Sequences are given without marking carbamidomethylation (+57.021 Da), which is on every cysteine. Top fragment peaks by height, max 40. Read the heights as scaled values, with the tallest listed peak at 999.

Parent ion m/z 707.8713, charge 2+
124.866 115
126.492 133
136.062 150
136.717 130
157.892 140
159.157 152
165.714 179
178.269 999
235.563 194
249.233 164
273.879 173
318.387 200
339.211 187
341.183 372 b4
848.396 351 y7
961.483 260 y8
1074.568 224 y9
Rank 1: SGVPLIENGMIER
Probability: 90%
Next best: none found
Molecular formula: C60H103N17O20S
Intensity explained: 29%
Bonds covered: 3 of 12
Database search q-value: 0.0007
Protein match: Protein patched homolog 2 (Ptch2, O35595)
Protein positions: 163-175
Measured neutral mass: 1413.728 Da
Order taken from the database: S1-P4, E7-R13

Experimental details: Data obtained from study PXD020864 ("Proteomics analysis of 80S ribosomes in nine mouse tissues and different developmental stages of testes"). Organism(s): Mus musculus. Digested with trypsin. Note that the data were acquired on Orbitrap Fusion Lumos with HCD fragmentation.